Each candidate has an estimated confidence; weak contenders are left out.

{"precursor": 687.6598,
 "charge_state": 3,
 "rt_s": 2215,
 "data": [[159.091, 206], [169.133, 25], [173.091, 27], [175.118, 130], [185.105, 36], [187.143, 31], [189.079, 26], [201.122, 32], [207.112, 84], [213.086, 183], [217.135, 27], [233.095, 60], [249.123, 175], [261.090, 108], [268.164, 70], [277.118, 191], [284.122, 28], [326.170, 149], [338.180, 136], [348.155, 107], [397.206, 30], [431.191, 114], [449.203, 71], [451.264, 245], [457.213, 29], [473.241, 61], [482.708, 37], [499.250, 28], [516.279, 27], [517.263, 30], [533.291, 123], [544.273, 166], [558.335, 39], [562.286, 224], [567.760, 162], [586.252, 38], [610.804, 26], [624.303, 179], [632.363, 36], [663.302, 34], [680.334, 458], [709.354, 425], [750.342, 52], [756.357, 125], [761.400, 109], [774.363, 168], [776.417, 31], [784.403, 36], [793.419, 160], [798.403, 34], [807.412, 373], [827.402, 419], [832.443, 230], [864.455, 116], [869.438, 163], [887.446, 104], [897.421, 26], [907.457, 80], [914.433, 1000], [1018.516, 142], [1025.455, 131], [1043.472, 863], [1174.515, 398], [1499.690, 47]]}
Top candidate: FEATLPDIMESFNDLYR
Confidence: very strong, 99%
Modifications: none
Formula: C93H137N21O30S
Theoretical neutral mass: 2059.9561 Da
Precursor error: +0.7 ppm
Intensity explained: 66%
Precursor neutral mass: 2059.958 Da
Fragment assignments:
y1+: 175.118
y2+: 338.180
y3+: 451.264
y5+: 680.334
y6+: 827.402
y7+: 914.433
y8+: 1043.472
y9+: 1174.515
y12+: 1499.690
y12++: 750.342
b2+: 277.118
b3+: 348.155
b4+: 449.203
b5+: 562.286
b7+: 774.363
b8+: 887.446
y5-NH3+: 663.302
y8-H2O+: 1025.455
b4-H2O+: 431.191
b5-H2O+: 544.273
b7-H2O+: 756.357
b8-H2O+: 869.438
a2+: 249.123
internal AT: 173.091
internal PD: 213.086
internal ME-CO: 233.095
internal ME: 261.090
internal LPD: 326.170
internal PDIM: 457.213
internal PDIME: 586.252

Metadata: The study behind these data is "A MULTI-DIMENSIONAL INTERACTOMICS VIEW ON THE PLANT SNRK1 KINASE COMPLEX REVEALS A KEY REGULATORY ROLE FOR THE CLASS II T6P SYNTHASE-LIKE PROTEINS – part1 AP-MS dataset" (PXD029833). The biological material was derived from Arabidopsis thaliana. The study maps the protein interaction landscape of the plant SnRK1 kinase complex in Arabidopsis. This part holds affinity purification–mass spectrometry runs of GSrhino-tagged SnRK1 subunits and interactors, expressed in cell cultures or seedlings, with some experiments using DSP cross-linking or digitonin. GSrhino tag affinity purification on IgG magnetic beads from total protein extracts (some with DSP cross-linking or digitonin, or TAP), on-bead or in-solution Trypsin/Lys-C digestion, label-free LC-MS/MS on LTQ Orbitrap Velos or Q Exactive. Proteolytic enzyme: trypsin.